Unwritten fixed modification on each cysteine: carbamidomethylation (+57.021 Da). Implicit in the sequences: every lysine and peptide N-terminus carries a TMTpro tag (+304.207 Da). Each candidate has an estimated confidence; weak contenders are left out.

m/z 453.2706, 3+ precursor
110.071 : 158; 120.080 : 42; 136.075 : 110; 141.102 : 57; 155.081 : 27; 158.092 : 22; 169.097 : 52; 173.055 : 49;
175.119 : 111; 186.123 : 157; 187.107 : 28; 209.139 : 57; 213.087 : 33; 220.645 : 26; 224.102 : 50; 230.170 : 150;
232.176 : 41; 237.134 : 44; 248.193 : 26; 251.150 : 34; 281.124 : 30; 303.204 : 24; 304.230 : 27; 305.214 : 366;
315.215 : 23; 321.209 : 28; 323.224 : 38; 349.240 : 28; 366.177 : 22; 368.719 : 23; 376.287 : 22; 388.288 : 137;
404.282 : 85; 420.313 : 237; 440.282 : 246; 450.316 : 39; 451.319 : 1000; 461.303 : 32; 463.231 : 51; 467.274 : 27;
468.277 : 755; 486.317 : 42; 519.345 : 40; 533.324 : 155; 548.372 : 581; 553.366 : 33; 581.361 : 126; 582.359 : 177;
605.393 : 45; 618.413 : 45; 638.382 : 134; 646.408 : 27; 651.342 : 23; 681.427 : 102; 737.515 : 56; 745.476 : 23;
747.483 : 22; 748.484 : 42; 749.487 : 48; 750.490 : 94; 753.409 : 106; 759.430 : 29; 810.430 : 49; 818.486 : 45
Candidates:
  YLGDGPK	confident
Modifications: only the fixed ones; Formula: C50[13C]14H102N10[15N]4O17; Calculated mass: 1356.7898 Da; Intensity explained: 56%; Cleavages seen: 6 of 6; From protein: 26S proteasome regulatory subunit 4 (Psmc1, P62192); Residues: 259-265
Fragment assignments: y(1) at 451.319 | y(2) at 548.372 | y(3) at 605.393 | y(3)²⁺ at 303.204 | b(1) at 468.277 | b(2) at 581.361 | b(3) at 638.382 | b(4) at 753.409 | b(5) at 810.430 | y(5)-H2O at 759.430 | a(1) at 440.282 | a(2) at 553.366 | GP internal at 155.081 | GD internal at 173.055 | Y immonium at 136.075 | cleaved tag at 305.214

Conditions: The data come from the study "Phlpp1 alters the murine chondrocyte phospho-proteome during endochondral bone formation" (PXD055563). Sample source (organism): Mus musculus. Conditions of this sample: material: chondrocytes; extract: total protein (unenriched); fraction: 09. Digestion enzyme: trypsin. Spectra were acquired on Orbitrap Fusion Lumos.